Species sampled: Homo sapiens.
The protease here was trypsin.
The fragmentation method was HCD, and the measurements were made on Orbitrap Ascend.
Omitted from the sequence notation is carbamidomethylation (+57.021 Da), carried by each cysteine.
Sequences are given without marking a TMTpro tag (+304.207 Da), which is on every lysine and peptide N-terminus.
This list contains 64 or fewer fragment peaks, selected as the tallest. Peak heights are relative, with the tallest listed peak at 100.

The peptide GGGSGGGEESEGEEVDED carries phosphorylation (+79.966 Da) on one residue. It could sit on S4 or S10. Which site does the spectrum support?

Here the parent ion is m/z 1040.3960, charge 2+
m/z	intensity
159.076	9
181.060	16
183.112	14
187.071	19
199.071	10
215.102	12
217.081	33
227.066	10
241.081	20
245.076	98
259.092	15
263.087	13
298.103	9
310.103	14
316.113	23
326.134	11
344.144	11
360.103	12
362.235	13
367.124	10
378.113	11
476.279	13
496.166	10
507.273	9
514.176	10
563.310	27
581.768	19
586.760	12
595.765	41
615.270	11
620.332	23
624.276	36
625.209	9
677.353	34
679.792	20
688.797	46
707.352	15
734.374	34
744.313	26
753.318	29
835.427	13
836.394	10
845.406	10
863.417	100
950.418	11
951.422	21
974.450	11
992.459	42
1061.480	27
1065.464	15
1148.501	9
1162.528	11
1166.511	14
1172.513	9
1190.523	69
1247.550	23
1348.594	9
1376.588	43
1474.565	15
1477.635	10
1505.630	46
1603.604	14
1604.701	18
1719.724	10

ion(s): b6 at 677.353, b8 at 863.417 and b9 at 992.459 | fits: S10 | does not fit: S4. S10 is the site: GGGSGGGEES[Phospho]EGEEVDED.

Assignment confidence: confident
Explained peaks: int. GE-28 = 159.076, int. GE = 187.071, int. VD = 215.102, int. EE-18 = 241.081, y2-18 = 245.076, int. EE = 259.092, y2 = 263.087, int. GEE-18 = 298.103, int. GEE = 316.113, int. EVD-18 = 326.134, int. EVD = 344.144, y3-18 = 360.103, b1 = 362.235, y3 = 378.113, b3 = 476.279, b4 = 563.310, b5 = 620.332, b6 = 677.353, b7 = 734.374, a8 = 835.427, b8-18 = 845.406, b8 = 863.417, b9-18 = 974.450, b9 = 992.459, b10-98 = 1061.480, b11-98 = 1190.523, b12-98 = 1247.550, b13-98 = 1376.588, b13 = 1474.565, b14-98 = 1505.630, b14 = 1603.604, b15-98 = 1604.701, b16-98 = 1719.724